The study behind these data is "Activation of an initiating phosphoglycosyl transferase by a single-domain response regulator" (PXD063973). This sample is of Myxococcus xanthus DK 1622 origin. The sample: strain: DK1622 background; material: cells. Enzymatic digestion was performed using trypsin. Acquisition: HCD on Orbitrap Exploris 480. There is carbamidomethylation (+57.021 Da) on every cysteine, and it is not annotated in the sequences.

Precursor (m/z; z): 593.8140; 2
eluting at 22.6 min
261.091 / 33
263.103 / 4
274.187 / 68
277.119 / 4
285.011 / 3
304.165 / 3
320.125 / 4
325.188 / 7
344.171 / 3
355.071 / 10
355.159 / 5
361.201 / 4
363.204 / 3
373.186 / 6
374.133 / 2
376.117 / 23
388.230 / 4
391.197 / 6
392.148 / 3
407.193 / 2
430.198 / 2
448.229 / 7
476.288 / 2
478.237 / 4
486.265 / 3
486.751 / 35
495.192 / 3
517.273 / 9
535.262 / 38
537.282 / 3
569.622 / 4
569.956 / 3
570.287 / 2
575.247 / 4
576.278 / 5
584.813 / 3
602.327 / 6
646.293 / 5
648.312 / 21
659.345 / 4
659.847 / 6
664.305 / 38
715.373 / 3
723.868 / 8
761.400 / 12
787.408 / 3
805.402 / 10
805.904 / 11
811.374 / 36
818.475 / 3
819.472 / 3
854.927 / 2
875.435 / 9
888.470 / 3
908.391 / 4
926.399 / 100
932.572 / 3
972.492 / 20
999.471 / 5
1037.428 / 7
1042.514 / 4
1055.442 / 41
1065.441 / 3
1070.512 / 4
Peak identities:
  388.230 y4
  517.273 y5
  648.312 y6
  761.400 y7
  875.435 y8
  972.492 y9
  486.751 y9^2+
  478.237 y9-17^2+
  584.813 p-18^2+
Peptide call: LTPNIMEAAAR, firm, 99%
PTMs: none
Theoretical neutral mass: 1185.6176 Da
Mass error: -3.5 ppm
Cleavages seen: 6 of 10
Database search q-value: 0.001
Protein's organism: Myxococcus xanthus
Residues whose order the peaks leave open: L1-T2, A8-R11
Probably co-isolated: MEDFESSWR (2+), giving b2 261.091, y2 361.201, b3 376.117, y3 448.229, y4 535.262, y5 664.305, y6 811.374, y7 926.399, y8 1055.442